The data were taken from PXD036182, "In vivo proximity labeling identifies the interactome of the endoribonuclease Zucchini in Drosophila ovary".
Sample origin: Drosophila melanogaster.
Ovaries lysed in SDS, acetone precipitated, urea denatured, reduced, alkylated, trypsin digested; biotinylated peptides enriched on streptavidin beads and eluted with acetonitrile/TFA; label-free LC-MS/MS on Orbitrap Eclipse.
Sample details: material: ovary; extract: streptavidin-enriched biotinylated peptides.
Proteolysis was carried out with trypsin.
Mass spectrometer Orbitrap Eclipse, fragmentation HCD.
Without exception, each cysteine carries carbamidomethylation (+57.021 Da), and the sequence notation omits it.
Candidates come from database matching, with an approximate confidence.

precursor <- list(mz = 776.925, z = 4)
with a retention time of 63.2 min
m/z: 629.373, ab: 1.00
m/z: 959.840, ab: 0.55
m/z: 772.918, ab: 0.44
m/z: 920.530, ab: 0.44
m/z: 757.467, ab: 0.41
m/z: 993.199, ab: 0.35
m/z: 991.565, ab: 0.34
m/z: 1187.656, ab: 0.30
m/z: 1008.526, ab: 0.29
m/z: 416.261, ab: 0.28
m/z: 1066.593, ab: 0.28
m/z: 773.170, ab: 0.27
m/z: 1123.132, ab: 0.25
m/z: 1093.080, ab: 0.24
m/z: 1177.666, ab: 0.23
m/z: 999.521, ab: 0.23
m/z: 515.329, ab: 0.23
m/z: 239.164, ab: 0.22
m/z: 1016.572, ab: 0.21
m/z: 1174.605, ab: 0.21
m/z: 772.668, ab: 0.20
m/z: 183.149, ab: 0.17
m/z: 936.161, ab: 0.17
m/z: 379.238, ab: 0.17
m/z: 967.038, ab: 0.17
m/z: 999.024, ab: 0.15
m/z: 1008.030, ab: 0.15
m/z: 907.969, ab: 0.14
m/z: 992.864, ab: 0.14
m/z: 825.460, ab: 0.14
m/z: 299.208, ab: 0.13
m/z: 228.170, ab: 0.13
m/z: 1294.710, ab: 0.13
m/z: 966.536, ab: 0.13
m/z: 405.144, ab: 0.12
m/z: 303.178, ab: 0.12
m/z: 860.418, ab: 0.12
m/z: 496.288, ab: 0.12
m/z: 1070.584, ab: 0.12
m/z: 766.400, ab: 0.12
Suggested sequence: KVASMDVELTVEERNLLSVAYKNVIGAR
How sure: confident
Modified residues: none
Elemental formula: C135H230N38O43S
Bond coverage: 18 of 27
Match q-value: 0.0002
Observed mass: 3103.671 Da
Order not fixed by the main ion series: S4-M5, D6-V7, T10-V11, E12-L16, G26-R28
Annotation: y3 +GAR = 303.178, y4 +I = 416.261, y5 +V = 515.329, y6 +N = 629.373, y7 +K = 757.467, y7++ = 379.238, y8 +Y = 920.530, y9 +A = 991.565, y9++ = 496.288, y11 +SV = 1177.666, y17++ = 966.536, y19++ +TV = 1066.593, y20++ +L = 1123.132, y21++ +E = 1187.656, y23++ +DV = 1294.710, y25+++ +SM = 936.161, y26+++ +A = 959.840, y27+++ +V = 992.864, b2 +KV = 228.170, b3 +A = 299.208, b8 = 860.418, b16++ = 907.969, b18++ +LS = 1008.030, b20++ +VA = 1093.080, b21++ +Y = 1174.605, b18-H2O++ = 999.024, b18-NH3++ = 999.521, parent-NH3++++ = 772.668, int. ASMD = 405.144, parent-NH3++++ isotope = 772.918, parent-NH3++++ 2nd isotope = 773.170, y17++ isotope = 967.038, y27+++ isotope = 993.199, b18++ isotope = 1008.526